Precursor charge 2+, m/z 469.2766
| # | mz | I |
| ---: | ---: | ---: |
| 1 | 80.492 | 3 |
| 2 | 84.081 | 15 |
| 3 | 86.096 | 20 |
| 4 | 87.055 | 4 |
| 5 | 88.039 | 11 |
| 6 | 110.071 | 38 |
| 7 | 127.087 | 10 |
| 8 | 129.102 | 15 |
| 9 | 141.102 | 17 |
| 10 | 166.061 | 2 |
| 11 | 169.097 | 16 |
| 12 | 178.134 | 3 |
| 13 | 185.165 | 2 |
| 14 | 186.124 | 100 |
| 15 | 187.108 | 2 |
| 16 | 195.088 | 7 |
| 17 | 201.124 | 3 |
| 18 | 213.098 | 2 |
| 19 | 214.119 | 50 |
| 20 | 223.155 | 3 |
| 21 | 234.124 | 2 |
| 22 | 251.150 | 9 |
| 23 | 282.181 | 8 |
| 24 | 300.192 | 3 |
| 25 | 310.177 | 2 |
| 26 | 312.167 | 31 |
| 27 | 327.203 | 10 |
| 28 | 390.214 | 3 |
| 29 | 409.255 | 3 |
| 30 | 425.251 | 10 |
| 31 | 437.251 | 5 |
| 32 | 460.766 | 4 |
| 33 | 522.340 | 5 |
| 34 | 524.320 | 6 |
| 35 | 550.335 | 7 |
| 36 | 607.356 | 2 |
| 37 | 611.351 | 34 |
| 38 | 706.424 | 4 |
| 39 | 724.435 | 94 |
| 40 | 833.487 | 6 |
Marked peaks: y(3) +HGV (312.167), y(4) +L (425.251), y(5) +V (524.320), y(6) +S (611.351), y(7) +L (724.435), b(2) +NV (214.119), b(3) +L (327.203), y(7)-H2O (706.424), b(3)-NH3 (310.177), a(1) (87.055), a(2) (186.124), precursor-NH3++ (460.766), int. SV-H2O (169.097), int. SV (187.108), int. HG (195.088), int. LS (201.124), int. LH-CO (223.155), int. LH (251.150), int. VLS-H2O (282.181), int. VLS (300.192), int. SVLH (437.251), immonium L/I (86.096), immonium H (110.071)
Match: NVLSVLHGV (99%)
Modified residues: none
Error: -0.7 ppm
Matched intensity: 81%
Backbone bonds with an ion: 5 of 8
Source protein: Mitochondrial S-adenosylmethionine carrier protein (SLC25A26, Q70HW3)
Protein's organism: Homo sapiens
Residues whose order the peaks leave open: N1-V2, H7-V9

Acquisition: Taxon: Homo sapiens. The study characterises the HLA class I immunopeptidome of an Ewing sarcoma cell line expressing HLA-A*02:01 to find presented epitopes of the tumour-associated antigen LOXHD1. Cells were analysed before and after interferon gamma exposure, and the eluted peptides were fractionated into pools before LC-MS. Sample conditions: run type: fraction series; strain: SK-N-MC expressing HLA-A*02:01; material: cells; health: Ewing sarcoma; treatment: interferon gamma; dose: 100 IU/mL; time: 24 h; extract: HLA class I peptides (bb7.2 immunoprecipitation); fraction: 7. No protease was used to prepare these peptides. Setup: Orbitrap Fusion, HCD.